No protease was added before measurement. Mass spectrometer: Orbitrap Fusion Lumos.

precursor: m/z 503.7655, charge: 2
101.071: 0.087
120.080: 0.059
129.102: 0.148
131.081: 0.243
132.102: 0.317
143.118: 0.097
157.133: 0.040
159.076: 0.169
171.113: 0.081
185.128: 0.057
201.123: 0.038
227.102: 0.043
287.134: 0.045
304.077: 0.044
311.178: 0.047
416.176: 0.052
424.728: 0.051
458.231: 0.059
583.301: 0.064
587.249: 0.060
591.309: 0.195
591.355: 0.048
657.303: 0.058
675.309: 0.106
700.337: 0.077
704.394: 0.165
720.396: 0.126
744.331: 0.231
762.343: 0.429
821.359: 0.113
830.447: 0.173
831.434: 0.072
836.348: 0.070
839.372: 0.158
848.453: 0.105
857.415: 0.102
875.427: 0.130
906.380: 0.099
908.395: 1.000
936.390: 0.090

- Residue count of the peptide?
  9 residues long.

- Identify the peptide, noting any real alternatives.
  SAQEKMSIL
Confidence: secure

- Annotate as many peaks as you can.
  132.102 [y1 +L] | 591.355 [y5] | 720.396 [y6 +E] | 848.453 [y7 +Q] | 424.728 [y7 2+] | 159.076 [b2 +SA] | 287.134 [b3 +Q] | 416.176 [b4 +E] | 675.309 [b6 +KM] | 762.343 [b7 +S] | 875.427 [b8 +I] | 830.447 [y7-H2O] | 831.434 [y7-NH3] | 657.303 [b6-H2O] | 744.331 [b7-H2O] | 857.415 [b8-H2O] | 131.081 [a2] | 201.123 [internal SI] | 101.071 [imm Q]

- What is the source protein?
  CCR4-NOT transcription complex subunit 8 (CNOT8, Q9UFF9), residues 276 to 284.

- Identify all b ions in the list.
  b2, b3, b4, b6, b7 and b8.